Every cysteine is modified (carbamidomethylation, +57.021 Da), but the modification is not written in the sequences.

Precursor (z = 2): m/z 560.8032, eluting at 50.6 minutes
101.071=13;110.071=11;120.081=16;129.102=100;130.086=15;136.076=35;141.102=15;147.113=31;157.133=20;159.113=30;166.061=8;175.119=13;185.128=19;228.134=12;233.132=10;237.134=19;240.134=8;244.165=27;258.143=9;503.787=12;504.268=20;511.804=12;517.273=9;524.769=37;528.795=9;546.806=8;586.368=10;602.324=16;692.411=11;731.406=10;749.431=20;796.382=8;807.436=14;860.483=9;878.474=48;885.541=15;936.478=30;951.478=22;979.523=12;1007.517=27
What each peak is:
- y1 +K, 147.113
- y5, 692.411
- y6 +D, 807.436
- y7 +E, 936.478
- y8 +A, 1007.517
- b2 +IA, 185.128
- y1-H2O, 129.102
- y1-NH3, 130.086
- y2-H2O, 258.143
- a2, 157.133
- Imm-F, 120.081
Interpretation: IAEDFLREK
P(correct): 99%
PTMs: none
Matched intensity: 38%
Backbone bonds with an ion: 5 of 8
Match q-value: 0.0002
Precursor neutral mass: 1119.592 Da

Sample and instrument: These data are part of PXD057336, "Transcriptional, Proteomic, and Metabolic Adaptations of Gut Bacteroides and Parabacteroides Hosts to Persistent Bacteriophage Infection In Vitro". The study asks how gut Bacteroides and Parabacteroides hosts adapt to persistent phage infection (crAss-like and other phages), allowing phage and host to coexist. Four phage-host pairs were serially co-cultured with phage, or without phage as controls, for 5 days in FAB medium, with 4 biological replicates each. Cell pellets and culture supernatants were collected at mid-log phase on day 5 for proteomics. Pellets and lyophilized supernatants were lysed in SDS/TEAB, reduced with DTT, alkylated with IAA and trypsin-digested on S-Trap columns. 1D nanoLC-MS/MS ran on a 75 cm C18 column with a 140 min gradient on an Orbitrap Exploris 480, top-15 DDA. Cleavage enzyme: trypsin. Precursors were fragmented using HCD; instrument: Orbitrap Exploris 480.